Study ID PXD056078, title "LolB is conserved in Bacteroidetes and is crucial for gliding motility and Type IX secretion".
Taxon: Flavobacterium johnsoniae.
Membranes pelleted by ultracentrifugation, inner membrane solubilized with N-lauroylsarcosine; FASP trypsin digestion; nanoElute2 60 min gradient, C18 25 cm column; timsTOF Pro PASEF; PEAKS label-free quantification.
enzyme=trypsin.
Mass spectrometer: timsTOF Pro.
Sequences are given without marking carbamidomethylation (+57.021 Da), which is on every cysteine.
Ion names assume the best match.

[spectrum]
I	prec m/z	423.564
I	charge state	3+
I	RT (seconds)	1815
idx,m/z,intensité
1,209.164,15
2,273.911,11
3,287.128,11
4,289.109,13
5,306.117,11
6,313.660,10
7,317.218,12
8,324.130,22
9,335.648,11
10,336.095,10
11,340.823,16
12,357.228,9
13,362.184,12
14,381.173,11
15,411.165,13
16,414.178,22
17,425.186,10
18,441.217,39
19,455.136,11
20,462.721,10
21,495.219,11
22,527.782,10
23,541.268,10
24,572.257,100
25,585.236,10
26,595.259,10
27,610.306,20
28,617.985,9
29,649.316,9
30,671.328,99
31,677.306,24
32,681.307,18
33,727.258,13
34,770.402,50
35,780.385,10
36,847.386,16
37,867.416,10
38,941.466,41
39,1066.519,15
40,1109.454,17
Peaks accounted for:
y4	572.257
y5	671.328
y6	770.402
y8	941.466
y3	441.217
y7-NH3	867.416
y8-NH3^2+	462.721
y9^2+	527.782
Assignment: LTIGNVVMHER - 99%
Mods: none
Formula: C54H93N17O16S
Cleavages seen: 6 of 10
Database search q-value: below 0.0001
Protein match: DNA 3'-5' helicase (Fjoh_2924, A5FFS5)
Residues: 727-737
Taxon: Flavobacterium johnsoniae
Observed mass: 1267.670 Da